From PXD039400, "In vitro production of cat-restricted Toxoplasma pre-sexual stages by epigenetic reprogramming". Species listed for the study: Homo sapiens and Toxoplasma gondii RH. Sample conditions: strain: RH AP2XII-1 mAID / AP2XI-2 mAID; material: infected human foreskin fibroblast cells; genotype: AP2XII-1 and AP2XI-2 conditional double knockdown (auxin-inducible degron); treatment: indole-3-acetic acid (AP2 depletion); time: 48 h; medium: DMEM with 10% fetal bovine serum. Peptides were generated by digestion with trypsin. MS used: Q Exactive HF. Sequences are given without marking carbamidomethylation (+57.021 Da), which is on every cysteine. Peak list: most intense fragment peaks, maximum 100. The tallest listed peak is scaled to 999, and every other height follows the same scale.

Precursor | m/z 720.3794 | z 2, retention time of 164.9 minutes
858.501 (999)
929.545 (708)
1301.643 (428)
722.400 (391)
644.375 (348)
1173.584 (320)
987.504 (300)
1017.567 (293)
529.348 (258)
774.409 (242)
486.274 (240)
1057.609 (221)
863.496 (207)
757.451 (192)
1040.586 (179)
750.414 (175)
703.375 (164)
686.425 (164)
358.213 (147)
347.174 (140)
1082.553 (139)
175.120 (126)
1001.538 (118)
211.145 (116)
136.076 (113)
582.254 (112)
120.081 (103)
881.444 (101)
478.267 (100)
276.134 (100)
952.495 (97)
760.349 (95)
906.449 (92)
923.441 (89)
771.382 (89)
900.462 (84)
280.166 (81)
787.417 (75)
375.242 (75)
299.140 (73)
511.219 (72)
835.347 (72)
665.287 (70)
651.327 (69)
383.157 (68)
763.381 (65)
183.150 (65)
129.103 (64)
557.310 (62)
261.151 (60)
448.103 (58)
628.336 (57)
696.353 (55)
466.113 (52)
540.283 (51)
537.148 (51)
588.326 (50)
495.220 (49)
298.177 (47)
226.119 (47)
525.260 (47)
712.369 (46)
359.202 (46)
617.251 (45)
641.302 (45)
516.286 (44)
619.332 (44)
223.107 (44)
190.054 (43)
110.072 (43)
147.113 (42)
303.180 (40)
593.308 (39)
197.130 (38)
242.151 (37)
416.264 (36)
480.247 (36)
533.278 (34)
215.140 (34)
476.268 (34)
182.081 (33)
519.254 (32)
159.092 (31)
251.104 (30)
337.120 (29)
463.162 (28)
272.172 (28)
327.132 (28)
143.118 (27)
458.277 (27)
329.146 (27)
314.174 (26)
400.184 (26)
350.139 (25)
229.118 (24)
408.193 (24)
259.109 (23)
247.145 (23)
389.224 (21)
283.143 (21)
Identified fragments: y1 +R (175.120); y2 +Q (303.180); y3 +L (416.264); y4 +L (529.348); y5 +D (644.375); y7 +TL (858.501); y8 +A (929.545); y9 +Q (1057.609); b4 (383.157); b5 +Q (511.219); b6 +A (582.254); y9-17 (1040.586); b7-18 (665.287); a3 (226.119); int(AEQ) (329.146); int(AAEQ) (400.184)
Proposed sequence: (pyro)-QAAEQATLDLLQR 0.99
Calculated monoisotopic mass: 1438.7416 Da
Precursor mass error: +1.8 ppm
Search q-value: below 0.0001
From protein: Phosphomannomutase (BN1205_091880, B9PNG1)
Location: 34-46
Precursor neutral mass: 1438.744 Da